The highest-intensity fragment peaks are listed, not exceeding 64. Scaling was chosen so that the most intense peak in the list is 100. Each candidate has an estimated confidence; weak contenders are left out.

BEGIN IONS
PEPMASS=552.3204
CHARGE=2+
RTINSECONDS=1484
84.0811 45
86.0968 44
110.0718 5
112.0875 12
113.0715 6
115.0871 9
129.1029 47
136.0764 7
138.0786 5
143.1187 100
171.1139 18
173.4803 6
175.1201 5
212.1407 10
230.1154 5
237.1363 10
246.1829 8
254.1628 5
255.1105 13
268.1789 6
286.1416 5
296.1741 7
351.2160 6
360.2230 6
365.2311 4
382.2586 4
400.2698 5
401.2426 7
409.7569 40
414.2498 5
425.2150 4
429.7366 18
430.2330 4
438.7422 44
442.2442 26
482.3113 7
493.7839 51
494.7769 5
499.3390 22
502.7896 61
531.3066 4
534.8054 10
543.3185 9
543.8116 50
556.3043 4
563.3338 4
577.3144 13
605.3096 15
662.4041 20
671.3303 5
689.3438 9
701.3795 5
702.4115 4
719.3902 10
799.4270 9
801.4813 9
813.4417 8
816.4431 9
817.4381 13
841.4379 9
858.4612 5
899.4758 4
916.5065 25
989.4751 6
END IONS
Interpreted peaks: 84.0811 (K-NH3 immonium); 86.0968 (L/I immonium); 112.0875 (R-NH3 immonium); 136.0764 (Y immonium); 143.1187 (a(2)); 171.1139 (b(2)); 246.1829 (y(2)); 254.1628 (int(PR)); 286.1416 (b(3)); 382.2586 (int(PRK)); 401.2426 (y(6)-NH3++); 409.7569 (y(6)++); 414.2498 (a(4)); 425.2150 (b(4)-NH3); 429.7366 (b(7)++); 442.2442 (b(4)); 482.3113 (y(4)-NH3); 493.7839 (b(8)++); 499.3390 (y(4)); 543.3185 (parent-H2O++); 543.8116 (parent-NH3++); 577.3144 (a(5)); 605.3096 (b(5)); 662.4041 (y(5)); 801.4813 (y(6)-NH3); 841.4379 (b(7)-NH3); 858.4612 (b(7)); 916.5065 (y(7)-NH3)
Sequence: GIDRYPRKV
Confidence in the match: firm
Elemental formula: C49H82N16O13; Matched intensity: 61%; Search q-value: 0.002; Source protein: Large ribosomal subunit protein eL27 (RPL27, P61353); Taxon: Homo sapiens; Observed mass: 1102.626 Da

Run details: Sample: Homo sapiens. Sample details: run type: fraction series; strain: SK-N-MC expressing HLA-A*02:01; material: cells; health: Ewing sarcoma; treatment: interferon gamma; dose: 100 IU/mL; time: 24 h; extract: HLA class I peptides (bb7.2 immunoprecipitation); fraction: 1. No digest: the peptides were measured without adding a protease. These are HCD spectra acquired on Orbitrap Fusion.